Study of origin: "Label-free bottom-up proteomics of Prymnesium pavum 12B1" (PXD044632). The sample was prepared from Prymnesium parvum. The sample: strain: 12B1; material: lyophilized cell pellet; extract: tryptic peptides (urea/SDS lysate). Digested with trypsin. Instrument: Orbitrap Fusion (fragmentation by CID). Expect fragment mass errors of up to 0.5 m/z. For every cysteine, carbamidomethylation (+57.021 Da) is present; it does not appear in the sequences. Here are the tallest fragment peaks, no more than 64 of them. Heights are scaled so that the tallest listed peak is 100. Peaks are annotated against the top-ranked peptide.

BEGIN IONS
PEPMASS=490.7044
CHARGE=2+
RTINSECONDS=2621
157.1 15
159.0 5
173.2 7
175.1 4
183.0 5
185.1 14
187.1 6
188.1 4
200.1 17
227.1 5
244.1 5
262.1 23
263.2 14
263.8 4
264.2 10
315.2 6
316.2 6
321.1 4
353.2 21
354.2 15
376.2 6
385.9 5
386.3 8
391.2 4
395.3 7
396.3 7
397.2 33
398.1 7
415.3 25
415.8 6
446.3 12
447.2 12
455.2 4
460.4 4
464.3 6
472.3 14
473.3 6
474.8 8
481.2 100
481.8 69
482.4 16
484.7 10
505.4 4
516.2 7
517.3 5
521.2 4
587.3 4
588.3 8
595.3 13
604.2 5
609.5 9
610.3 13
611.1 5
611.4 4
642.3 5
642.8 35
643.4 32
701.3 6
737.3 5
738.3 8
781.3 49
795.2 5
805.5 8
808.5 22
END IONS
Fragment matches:
157.1  y1-18
159.0  W immonium
175.1  y1
183.0  b2-17
200.1  b2
386.3  b3
446.3  y3-18 or y6-18^2+
464.3  y3
481.2  precursor-18^2+
595.3  y4
781.3  y5
Top hit: AQWMECR, 95%
PTMs: only the fixed ones
Formula: C40H61N13O12S2
Monoisotopic mass: 979.4004 Da
Share of listed intensity explained: 29%
Backbone bonds with an ion: 4 of 6
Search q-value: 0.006
Source protein: Calmodulin (AB1Y20_022751, A0AB34JJV4)
Taxon: Prymnesium parvum
Order taken from the database: A1-Q2, E5-C6